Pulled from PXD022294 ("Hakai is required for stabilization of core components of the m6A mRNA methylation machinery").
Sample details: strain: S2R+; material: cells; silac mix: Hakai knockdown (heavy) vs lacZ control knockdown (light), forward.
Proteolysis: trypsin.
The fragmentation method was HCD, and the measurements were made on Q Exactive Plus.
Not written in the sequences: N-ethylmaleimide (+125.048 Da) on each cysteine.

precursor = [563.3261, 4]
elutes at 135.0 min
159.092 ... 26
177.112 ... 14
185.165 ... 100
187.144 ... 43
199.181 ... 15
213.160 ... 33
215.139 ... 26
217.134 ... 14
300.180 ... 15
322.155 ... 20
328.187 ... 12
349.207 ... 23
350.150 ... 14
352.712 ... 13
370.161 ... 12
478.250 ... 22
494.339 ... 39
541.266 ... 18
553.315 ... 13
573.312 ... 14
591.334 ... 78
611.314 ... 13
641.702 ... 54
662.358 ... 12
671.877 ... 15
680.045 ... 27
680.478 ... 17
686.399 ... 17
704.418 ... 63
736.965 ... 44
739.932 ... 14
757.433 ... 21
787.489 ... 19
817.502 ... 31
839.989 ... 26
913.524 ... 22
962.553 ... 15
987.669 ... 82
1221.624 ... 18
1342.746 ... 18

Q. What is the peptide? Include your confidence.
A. VIDPFTVK(+8)PLDAELIIEHGK(+8) - 99%

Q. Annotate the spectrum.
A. 349.207 (y3) | 478.250 (y4) | 591.334 (y5) | 704.418 (y6) | 352.712 (y6++) | 817.502 (y7) | 1342.746 (y12) | 671.877 (y12++) | 739.932 (y13++) | 839.989 (y15++) | 913.524 (y16++) | 641.702 (y17+++) | 680.045 (y18+++) | 213.160 (b2) | 328.187 (b3) | 185.165 (a2)

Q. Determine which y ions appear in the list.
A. y3, y4, y5, y6, y7, y12, y13, y15, y16, y17 and y18.

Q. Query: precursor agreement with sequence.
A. From the calculated m/z, 563.3233, an error of +4.9 ppm follows.

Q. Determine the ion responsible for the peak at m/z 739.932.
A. m/z 739.932 is labelled y13++, which refers to the last 13 residues (KPLDAELIIEHGK), charge 2+.